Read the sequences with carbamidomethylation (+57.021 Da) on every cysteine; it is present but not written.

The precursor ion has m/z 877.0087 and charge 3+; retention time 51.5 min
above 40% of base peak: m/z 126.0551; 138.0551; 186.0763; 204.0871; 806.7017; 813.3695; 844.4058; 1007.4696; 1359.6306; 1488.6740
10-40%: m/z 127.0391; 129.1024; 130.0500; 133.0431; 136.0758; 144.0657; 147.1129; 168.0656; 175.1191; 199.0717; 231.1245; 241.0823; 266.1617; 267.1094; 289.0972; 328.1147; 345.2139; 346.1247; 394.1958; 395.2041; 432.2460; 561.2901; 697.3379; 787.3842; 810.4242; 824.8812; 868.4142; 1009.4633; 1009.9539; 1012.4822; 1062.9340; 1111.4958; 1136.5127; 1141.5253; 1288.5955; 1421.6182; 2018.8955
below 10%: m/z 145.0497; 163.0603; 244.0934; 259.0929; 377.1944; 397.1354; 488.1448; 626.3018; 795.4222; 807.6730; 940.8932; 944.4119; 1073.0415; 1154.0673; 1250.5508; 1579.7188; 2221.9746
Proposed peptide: [Acetyl]-SESCQDGNCQGNNEYGPEESPTK, very high
Modified residues: acetylation on the N-terminus; Chemical formula: C102H153N31O47S2; Monoisotopic mass: 2627.9977 Da; Precursor mass error: +2.5 ppm; Backbone bonds with an ion: 14 of 22; Source protein: ELAV (elav, A1Z087); Order not shown by the fragments: C4-D6, G7-Q10, G11-N12, P17-E18, P21-T22
Annotation: y8 844.4058 | y9 1007.4696 | y7 787.3842 | y3 345.2139 | b2-H2O 241.0823 | y4 432.2460 | imm. Y 136.0758 | y1-H2O 129.1024 | b1 130.0500 | y10 1136.5127 | b3 346.1247 | y7++ 394.1958 | imm. C(cam) 133.0431 | b3-H2O 328.1147 | y13 1421.6182 | y1 147.1129 | y5 561.2901 | b4-H2O 488.1448 | y11 1250.5508 | b2 259.0929 | y17++ 940.8932
Further peaks fit a co-eluting peptide: KHEAFESDLAAHQDR [z=2] - y1 175.1191 | b2 266.1617 | b3 395.2041 | y5 626.3018 | y6 697.3379 | y7 810.4242 | b8 944.4119 | y9 1012.4822 | y10 1141.5253 | y11 1288.5955 | y12 1359.6306 | y13 1488.6740 | b14 1579.7188

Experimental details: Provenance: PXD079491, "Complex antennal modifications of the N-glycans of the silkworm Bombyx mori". Sample: Bombyx mori. Conditions of this sample: extract: HILIC glycopeptide enrichment, trypsin in-solution digest. Proteins were proteolysed with trypsin. MS instrument: Q Exactive HF | fragmentation: HCD.